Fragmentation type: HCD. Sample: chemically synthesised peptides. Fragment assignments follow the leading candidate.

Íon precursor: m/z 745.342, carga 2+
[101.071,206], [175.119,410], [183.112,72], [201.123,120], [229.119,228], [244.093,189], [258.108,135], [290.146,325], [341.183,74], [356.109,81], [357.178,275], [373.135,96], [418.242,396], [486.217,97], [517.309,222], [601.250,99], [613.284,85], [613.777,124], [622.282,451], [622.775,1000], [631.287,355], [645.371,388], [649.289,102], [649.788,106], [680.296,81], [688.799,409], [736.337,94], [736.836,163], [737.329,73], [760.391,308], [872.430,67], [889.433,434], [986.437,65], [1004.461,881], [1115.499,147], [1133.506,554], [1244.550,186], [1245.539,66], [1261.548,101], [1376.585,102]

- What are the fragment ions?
  101.071: imm Q | 175.119: y1 | 201.123: a2 | 229.119: b2 | 244.093: internal-DQ | 258.108: internal-QE | 290.146: y2 | 357.178: b3 | 373.135: internal-DQE | 418.242: y3 | 486.217: b4 | 517.309: y4 | 601.250: b5 | 622.282: y10-H2O(2+) | 622.775: y10-NH3(2+) | 631.287: y10(2+) | 645.371: y5 | 649.289: b11-H2O(2+) | 649.788: b11-H2O(2+) 13C | 680.296: y11-NH3(2+) | 688.799: y11(2+) | 736.337: precursor-H2O(2+) | 736.836: precursor-NH3(2+) | 760.391: y6 | 889.433: y7 | 986.437: y8-H2O | 1004.461: y8 | 1115.499: y9-H2O | 1133.506: y9 | 1244.550: y10-NH3 | 1261.548: y10 | 1376.585: y11

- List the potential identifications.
  LDQEDEDQVKDR
ID confidence: 0.99

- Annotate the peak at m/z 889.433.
  Identity of m/z 889.433: y7 - the last 7 residues (EDQVKDR), charge 1+.

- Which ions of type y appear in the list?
  y1, y2, y3, y4, y5, y6, y7, y8, y9, y10 and y11.

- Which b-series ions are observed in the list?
  b2, b3, b4 and b5.

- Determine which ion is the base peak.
  The peak at m/z 622.775 belongs to y10-NH3(2+), i.e. the last 10 residues (QEDEDQVKDR), charge 2+ after loss of ammonia.